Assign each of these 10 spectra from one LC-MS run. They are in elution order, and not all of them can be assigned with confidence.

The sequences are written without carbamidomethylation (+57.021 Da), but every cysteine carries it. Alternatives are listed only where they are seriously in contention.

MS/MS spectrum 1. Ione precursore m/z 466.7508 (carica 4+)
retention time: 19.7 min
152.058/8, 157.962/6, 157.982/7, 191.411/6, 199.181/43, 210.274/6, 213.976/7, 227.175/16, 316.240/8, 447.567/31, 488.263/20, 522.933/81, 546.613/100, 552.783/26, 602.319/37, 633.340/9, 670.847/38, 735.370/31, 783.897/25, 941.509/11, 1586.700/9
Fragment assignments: {"a2": 199.18, "b2": 227.18, "y11 3+": 447.57, "y8 2+": 488.26, "y13 3+": 522.93, "y14 3+": 546.61, "y9 2+": 552.78, "y10 2+": 602.32, "y11 2+": 670.85, "y12 2+": 735.37, "y13 2+": 783.90}
Match: LLAPQ(+0.98)HVEPSRPPHER, 0.90
Modifications: deamidation on Q5; Elemental formula: C82H130N26O24; Mass error: -0.6 ppm; Bonds covered: 7 of 15

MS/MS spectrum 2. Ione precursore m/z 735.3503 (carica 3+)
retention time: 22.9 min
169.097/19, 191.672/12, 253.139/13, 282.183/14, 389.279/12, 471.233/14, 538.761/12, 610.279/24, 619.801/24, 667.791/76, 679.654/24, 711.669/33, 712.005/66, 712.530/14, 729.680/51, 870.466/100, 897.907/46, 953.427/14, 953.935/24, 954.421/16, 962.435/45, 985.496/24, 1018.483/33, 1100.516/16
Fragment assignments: {"b2": 169.10, "b3": 282.18, "b11 2+": 610.28, "b12 2+": 667.79, "y19 3+": 711.67, "y19 3+ isotope": 712.01, "parent-NH3 3+": 729.68, "y8": 870.47, "y16 2+": 897.91, "y17-NH3 2+": 953.43, "y17-NH3 2+ isotope": 953.94, "y9": 985.50, "y18 2+": 1018.48, "y10": 1100.52}
Match: APIQGHYAEHDDPSSPEVVR, 0.90
Modifications: none; Elemental formula: C95H142N28O33; Mass error: -0.2 ppm; Bonds covered: 7 of 19

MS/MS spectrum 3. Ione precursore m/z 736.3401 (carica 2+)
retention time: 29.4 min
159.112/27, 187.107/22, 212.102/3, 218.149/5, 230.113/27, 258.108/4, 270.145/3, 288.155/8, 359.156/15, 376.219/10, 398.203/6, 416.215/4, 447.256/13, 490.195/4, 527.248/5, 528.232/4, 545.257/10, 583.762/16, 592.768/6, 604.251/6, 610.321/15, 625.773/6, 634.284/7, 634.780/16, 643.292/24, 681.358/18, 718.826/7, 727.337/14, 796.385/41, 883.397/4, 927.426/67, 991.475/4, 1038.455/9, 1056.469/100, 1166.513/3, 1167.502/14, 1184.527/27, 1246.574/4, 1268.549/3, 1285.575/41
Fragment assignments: {"a2": 159.11, "b2": 187.11, "internal-TQ-H2O": 212.10, "y2": 218.15, "internal-TQ": 230.11, "internal-QE": 258.11, "b3-H2O": 270.15, "b3": 288.16, "internal-TQE": 359.16, "y4": 376.22, "b4-H2O": 398.20, "b4": 416.22, "y5": 447.26, "internal-TQEM": 490.20, "b5-H2O": 527.25, "b5-NH3": 528.23, "b5": 545.26, "y11-H2O 2+": 583.76, "y11 2+": 592.77, "y6": 610.32, "y12-H2O 2+": 634.28, "y12-NH3 2+": 634.78, "y12 2+": 643.29, "y7": 681.36, "parent-H2O 2+": 727.34, "y8": 796.39, "y9": 927.43, "y10-H2O": 1038.46, "y10": 1056.47, "y11-H2O": 1166.51, "y11-NH3": 1167.50, "y11": 1184.53, "y12-NH3": 1268.55, "y12": 1285.58}
Match: SVTQEMDAYASAAK, 0.99
Modifications: none; Elemental formula: C61H98N16O24S; Mass error: -0.3 ppm; Bonds covered: 10 of 13

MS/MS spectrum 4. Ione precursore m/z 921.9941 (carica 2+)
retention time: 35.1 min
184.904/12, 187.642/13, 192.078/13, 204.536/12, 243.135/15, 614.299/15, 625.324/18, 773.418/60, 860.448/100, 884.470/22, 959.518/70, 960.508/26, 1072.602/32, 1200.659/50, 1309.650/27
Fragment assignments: {"internal-Q(+0.98)L": 243.14, "b6-H2O": 625.32, "y7": 773.42, "y8": 860.45, "b8": 884.47, "y9": 959.52, "y10": 1072.60, "y11": 1200.66}
Match: AQ(+0.98)LETVQLVSPATSLER, 0.90
Modifications: deamidation on Q2; Elemental formula: C79H135N21O29; Mass error: +0.1 ppm; Bonds covered: 5 of 16

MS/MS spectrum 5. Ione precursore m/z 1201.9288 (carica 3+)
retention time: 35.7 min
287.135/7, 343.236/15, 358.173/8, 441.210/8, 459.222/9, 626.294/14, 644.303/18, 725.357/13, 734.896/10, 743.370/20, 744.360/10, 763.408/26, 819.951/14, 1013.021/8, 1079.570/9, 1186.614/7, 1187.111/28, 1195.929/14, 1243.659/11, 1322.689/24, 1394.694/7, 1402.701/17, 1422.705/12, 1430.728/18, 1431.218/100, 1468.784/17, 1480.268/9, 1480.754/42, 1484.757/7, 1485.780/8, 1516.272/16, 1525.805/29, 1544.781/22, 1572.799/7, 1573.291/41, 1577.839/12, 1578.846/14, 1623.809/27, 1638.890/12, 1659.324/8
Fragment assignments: {"b3": 287.14, "y3": 343.24, "b4": 358.17, "b5-H2O": 441.21, "b5": 459.22, "b8-H2O": 626.29, "b8": 644.30, "b9-H2O": 725.36, "y13 2+": 734.90, "b9": 743.37, "y14 2+": 763.41, "y15 2+": 819.95, "y19 2+": 1079.57, "y21 2+": 1187.11, "parent-H2O 3+": 1195.93, "y22 2+": 1243.66, "y24 2+": 1322.69, "y25 2+": 1402.70, "y26-NH3 2+": 1422.71, "y26 2+": 1431.22, "y13": 1468.78, "y27 2+": 1480.75, "y28 2+": 1516.27, "y14": 1525.81, "y29 2+": 1544.78, "y30 2+": 1573.29, "y31 2+": 1623.81, "y15": 1638.89, "y32 2+": 1659.32}
Match: ASQATGGAVGCGTISQYQQ(+0.98)VLGPNYTHAVETLPVK, 0.40; alternatively ASQATGGAVGCGTISQYQ(+0.98)QVLGPNYTHAVETLPVK, 0.40; alternatively ASQATGGAVGCGTISQ(+0.98)YQQVLGPNYTHAVETLPVK, 0.05
The peaks do not settle the modification site.

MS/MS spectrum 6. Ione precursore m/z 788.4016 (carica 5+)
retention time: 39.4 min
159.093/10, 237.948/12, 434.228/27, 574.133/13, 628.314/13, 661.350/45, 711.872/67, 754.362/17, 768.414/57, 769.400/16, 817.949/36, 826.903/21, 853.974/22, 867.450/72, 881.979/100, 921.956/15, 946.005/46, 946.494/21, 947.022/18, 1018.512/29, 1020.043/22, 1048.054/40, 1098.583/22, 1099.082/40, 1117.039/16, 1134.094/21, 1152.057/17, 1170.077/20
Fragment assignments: {"imm. W": 159.09, "b7 2+": 434.23, "y12 2+": 661.35, "y13 2+": 711.87, "b6": 754.36, "y14 2+": 768.41, "y15 2+": 817.95, "b15-H2O 2+": 826.90, "b7": 867.45, "y17 2+": 881.98, "b17 2+": 921.96, "y18 2+": 946.01, "b8-H2O": 946.49, "b9-NH3": 1018.51, "y20 2+": 1048.05, "y21 2+": 1098.58, "y21 2+ isotope": 1099.08, "y22 2+": 1134.09, "b22 2+": 1152.06}
Match: HRFDPTIPAFGSWSAATGFQGAVLTGTTRPVYVDGTR via the M+1 peak, 0.90
Modifications: none; Elemental formula: C178H266N50O52; Bonds covered: 11 of 36

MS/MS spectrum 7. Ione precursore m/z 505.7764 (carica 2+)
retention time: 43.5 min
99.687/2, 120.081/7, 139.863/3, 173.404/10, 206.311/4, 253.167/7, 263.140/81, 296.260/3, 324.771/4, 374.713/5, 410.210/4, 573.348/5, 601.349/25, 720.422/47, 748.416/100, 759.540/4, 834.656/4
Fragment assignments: {"imm. F": 120.08, "b2-NH3": 253.17, "y2": 263.14, "b6 2+": 374.71, "y3": 410.21, "b5": 601.35, "a6": 720.42, "b6": 748.42}
Match: LRPAYFPF, 0.55; alternatively another sequence or form, 0.45

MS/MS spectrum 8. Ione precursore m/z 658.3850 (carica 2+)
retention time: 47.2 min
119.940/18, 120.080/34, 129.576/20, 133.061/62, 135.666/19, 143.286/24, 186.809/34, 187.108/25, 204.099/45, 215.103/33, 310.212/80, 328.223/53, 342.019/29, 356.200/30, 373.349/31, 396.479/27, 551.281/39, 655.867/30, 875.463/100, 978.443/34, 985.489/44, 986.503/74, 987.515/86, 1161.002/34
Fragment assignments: {"imm. F": 120.08, "y1": 133.06, "y2": 204.10, "b3-H2O": 310.21, "b3": 328.22, "y5": 551.28, "y9": 875.46}
Match: LLTIPAGVISFAN, 0.90
Modifications: none; Elemental formula: C62H102N14O17; Mass error: +0.5 ppm; Bonds covered: 5 of 12

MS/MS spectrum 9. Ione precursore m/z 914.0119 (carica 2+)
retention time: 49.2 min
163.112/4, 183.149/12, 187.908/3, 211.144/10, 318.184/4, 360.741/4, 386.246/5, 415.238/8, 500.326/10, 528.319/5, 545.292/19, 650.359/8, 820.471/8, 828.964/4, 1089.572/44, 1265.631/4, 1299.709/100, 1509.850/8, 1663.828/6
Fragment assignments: {"internal-PI-CO": 183.15, "internal-PI": 211.14, "b3": 318.18, "b4": 415.24, "a5": 500.33, "b5": 528.32, "y10 2+": 545.29, "y12 2+": 650.36, "y7": 820.47, "y15 2+": 828.96, "y10": 1089.57, "y12": 1299.71, "y14": 1509.85}
Match: LGFPIPLPGDAFQVLSR, 0.90
Modifications: none; Elemental formula: C87H135N21O22; Mass error: +0.1 ppm; Bonds covered: 6 of 16

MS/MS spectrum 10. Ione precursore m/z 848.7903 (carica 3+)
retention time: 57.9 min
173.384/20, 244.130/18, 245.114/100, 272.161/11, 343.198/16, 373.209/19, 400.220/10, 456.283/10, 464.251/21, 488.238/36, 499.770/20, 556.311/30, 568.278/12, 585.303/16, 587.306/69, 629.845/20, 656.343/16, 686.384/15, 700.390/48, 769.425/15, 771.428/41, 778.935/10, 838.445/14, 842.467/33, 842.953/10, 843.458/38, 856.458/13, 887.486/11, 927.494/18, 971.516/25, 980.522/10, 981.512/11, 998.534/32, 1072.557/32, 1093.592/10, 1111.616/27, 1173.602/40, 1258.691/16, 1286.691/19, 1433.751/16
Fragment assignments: {"internal-DK": 244.13, "y2": 245.11, "b3": 272.16, "internal-VDK": 343.20, "y3": 373.21, "b4": 400.22, "internal-IVDK": 456.28, "y4": 488.24, "b6-NH3": 568.28, "b6": 585.30, "y5": 587.31, "b7": 656.34, "y6": 700.39, "y7": 771.43, "b9-H2O": 838.45, "y8": 842.47, "b9": 856.46, "b10": 927.49, "y9": 971.52, "b11-NH3": 981.51, "b11": 998.53, "y10": 1072.56, "b12": 1111.62, "y11": 1173.60, "b13": 1258.69, "y12": 1286.69, "y13": 1433.75}
Match: SALQNAASIAALFLTTEAAIVDKPE, 0.99
Modifications: none; Elemental formula: C113H186N28O38; Mass error: +0.3 ppm; Bonds covered: 19 of 24

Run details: Sample origin: Ferrimicrobium acidiphilum DSM 19497. The study asks which respiratory proteins let the acidophilic actinobacterium Ferrimicrobium acidiphilum oxidise extracellular ferrous iron, combining in situ absorbance kinetics on intact cells with genomic and proteomic analysis. For the proteome, a single cell pellet was digested and fractionated offline into 12 fractions, each analysed by LC-MS/MS. Digest: trypsin. Instrument: Orbitrap Fusion (fragmentation by HCD).